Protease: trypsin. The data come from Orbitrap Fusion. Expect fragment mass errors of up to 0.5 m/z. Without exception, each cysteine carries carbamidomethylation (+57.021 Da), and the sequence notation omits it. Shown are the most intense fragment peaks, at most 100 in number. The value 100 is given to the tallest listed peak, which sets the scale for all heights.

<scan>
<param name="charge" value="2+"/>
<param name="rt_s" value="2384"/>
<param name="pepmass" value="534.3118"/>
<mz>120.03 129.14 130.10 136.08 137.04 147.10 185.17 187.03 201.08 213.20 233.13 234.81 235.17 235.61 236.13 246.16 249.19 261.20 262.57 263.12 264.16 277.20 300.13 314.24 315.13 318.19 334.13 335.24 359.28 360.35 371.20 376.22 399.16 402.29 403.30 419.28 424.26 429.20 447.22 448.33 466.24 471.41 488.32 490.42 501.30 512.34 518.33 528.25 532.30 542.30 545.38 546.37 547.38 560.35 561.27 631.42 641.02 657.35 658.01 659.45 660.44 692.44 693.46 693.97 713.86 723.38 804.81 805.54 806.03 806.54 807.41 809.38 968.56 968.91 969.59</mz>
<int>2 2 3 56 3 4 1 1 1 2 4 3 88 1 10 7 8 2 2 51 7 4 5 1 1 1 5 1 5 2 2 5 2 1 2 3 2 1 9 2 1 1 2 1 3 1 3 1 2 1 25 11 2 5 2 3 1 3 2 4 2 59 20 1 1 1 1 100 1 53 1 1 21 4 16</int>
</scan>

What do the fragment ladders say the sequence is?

The precursor at m/z 534.3118 with charge 2+ has a neutral mass of 1066.609 Da.

Reading from the C-terminal end, the y series starts at water plus a proton (19.018):
y1 147.10: +128.08 = K/Q
y2 246.16: +99.06 = V
y3 359.28: +113.12 = L/I
y ion 545.38: +186.10 = a gap, perhaps W, or A + D, or E + G, or S + V
y ion 692.44: +147.06 = F
y ion 805.54: +113.10 = L/I
y ion 968.56: +163.02 = Y
Final y -> MH+: 99.06 = V

b series, N-terminal end first, starting from the mass of a proton (1.007):
b2 263.12: +262.11 = a gap, perhaps D + F, or D + M(+15.99), or M + M, or V + Y
b3 376.22: +113.10 = L/I

Reading, N- to C-terminus: VYLF<gap 186.10>LV(K/Q) (unresolved stretches are given as masses). L = Leu or Ile.

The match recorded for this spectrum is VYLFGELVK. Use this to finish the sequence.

Gap 186.10 -> GE (186.064)
Calculated mass 1066.606 Da; observed 1066.609 Da.

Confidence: very strong
Interpreted peaks: 147.10 = y1; 246.16 = y2; 359.28 = y3; 545.38 = y5; 692.44 = y6; 805.54 = y7; 403.30 = y7++; 968.56 = y8; 263.12 = b2; 376.22 = b3; 129.14 = y1-H2O; 130.10 = y1-NH3; 235.17 = a2; 120.03 = immonium F; 136.08 = immonium Y; 360.35 = y3 isotope; 546.37 = y5 isotope; 693.46 = y6 isotope